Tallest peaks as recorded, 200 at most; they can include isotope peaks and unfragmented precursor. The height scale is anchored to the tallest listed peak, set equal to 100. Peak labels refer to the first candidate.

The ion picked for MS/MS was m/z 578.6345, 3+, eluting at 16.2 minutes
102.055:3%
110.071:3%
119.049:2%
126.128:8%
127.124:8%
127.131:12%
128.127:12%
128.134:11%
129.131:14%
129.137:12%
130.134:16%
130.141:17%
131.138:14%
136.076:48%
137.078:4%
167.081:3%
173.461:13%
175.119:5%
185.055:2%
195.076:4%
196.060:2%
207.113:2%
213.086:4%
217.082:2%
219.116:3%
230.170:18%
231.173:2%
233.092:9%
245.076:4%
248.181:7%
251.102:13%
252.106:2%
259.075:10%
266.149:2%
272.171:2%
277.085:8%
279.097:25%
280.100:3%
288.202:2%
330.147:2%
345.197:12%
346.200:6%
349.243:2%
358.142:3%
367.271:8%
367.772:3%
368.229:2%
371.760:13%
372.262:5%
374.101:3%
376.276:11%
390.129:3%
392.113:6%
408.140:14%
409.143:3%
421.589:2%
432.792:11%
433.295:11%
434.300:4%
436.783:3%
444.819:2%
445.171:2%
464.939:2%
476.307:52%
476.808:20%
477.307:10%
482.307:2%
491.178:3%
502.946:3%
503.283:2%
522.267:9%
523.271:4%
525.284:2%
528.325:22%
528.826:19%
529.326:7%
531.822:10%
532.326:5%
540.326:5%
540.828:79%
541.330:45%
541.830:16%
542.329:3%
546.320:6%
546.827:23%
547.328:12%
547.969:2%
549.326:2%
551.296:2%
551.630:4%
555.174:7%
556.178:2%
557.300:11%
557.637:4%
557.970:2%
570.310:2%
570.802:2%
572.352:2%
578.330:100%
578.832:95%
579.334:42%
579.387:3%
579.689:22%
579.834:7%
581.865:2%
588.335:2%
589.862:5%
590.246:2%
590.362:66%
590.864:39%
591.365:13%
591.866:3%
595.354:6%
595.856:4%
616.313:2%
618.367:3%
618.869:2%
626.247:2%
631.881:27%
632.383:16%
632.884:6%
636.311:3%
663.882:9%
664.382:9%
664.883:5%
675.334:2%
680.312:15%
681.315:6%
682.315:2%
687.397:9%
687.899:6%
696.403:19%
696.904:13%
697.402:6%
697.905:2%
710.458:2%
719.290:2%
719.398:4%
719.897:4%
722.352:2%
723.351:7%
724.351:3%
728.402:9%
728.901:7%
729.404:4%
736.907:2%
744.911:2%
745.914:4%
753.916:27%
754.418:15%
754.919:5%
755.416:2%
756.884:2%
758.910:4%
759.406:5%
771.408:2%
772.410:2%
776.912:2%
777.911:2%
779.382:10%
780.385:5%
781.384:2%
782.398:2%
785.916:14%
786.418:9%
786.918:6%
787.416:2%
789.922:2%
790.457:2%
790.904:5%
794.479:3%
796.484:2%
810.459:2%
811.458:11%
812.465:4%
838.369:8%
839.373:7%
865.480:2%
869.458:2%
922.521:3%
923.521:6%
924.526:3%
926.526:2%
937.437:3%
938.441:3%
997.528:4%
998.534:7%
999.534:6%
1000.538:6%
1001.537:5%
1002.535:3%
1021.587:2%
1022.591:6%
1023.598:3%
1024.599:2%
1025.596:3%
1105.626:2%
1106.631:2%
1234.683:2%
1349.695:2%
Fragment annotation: 376.28 (y1 +K(+229.16)), 367.27 (y2(2+) +K(+229.16)), 432.79 (y3(2+) +M), 476.31 (y4(2+) +S), 540.83 (y5(2+) +E), 590.36 (y6(2+) +V), 663.88 (y7(2+) +M(+15.99)), 728.40 (y8(2+) +E), 785.92 (y9(2+) +D), 279.10 (b2 +YD), 408.14 (b3 +E), 555.17 (b4 +M(+15.99)), 531.82 (y5-H2O(2+)), 631.88 (y7-CH4SO(2+)), 696.40 (y8-CH4SO(2+)), 719.40 (y8-H2O(2+)), 753.92 (y9-CH4SO(2+)), 776.91 (y9-H2O(2+)), 390.13 (b3-H2O), 491.18 (b4-CH4SO), 590.25 (b5-CH4SO), 719.29 (b6-CH4SO), 251.10 (a2), 557.30 (precursor-CH4SO(3+)), 217.08 (internal ES), 245.08 (internal DE), 259.08 (internal EM(+15.99)-H2O), 277.09 (internal EM(+15.99)), 374.10 (internal DEM(+15.99)-H2O), 392.11 (internal DEM(+15.99)), 102.06 (E immonium), 136.08 (Y immonium), 230.17 (intact tag), 126.13 (reporter ion), 127.12 (reporter ion), 127.13 (reporter ion), 128.13 (reporter ion), 128.13 (reporter ion), 129.13 (reporter ion), 129.14 (reporter ion), 130.13 (reporter ion), 130.14 (reporter ion), 131.14 (reporter ion), 137.08 (Y immonium 13C), 231.17 (intact tag 13C), 252.11 (a2 13C), 280.10 (b2 13C), 367.77 (y2(2+) 13C), 409.14 (b3 13C), 433.30 (y3(2+) 13C), 476.81 (y4(2+) 13C), 477.31 (y4(2+) 13C2), 532.33 (y5-H2O(2+) 13C), 541.33 (y5(2+) 13C), 541.83 (y5(2+) 13C2), 542.33 (y5(2+) 13C3), 556.18 (b4 13C), 557.64 (precursor-CH4SO(3+) 13C), 557.97 (precursor-CH4SO(3+) 13C2), 590.86 (y6(2+) 13C), 591.37 (y6(2+) 13C2), 591.87 (y6(2+) 13C3), 632.38 (y7-CH4SO(2+) 13C), 632.88 (y7-CH4SO(2+) 13C2), 664.38 (y7(2+) 13C), 664.88 (y7(2+) 13C2), 696.90 (y8-CH4SO(2+) 13C), 697.40 (y8-CH4SO(2+) 13C2), 697.91 (y8-CH4SO(2+) 13C3), 719.90 (y8-H2O(2+) 13C), 728.90 (y8(2+) 13C), 729.40 (y8(2+) 13C2), 754.42 (y9-CH4SO(2+) 13C), 754.92 (y9-CH4SO(2+) 13C2), 755.42 (y9-CH4SO(2+) 13C3), 786.42 (y9(2+) 13C), 786.92 (y9(2+) 13C2), 787.42 (y9(2+) 13C3)
Sequence: YDEM(+15.99)VESMK(+229.16)K(+229.16)
Confidence: 0.99
Monoisotopic mass: 1732.8781 Da
Backbone bonds with an ion: 9 of 9
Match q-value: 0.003

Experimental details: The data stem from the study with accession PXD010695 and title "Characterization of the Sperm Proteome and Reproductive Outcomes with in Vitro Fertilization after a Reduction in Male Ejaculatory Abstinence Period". The sample was obtained from Homo sapiens. The proteins underwent trypsin digestion. For these measurements the instrument was Orbitrap Fusion and fragmentation was done by HCD.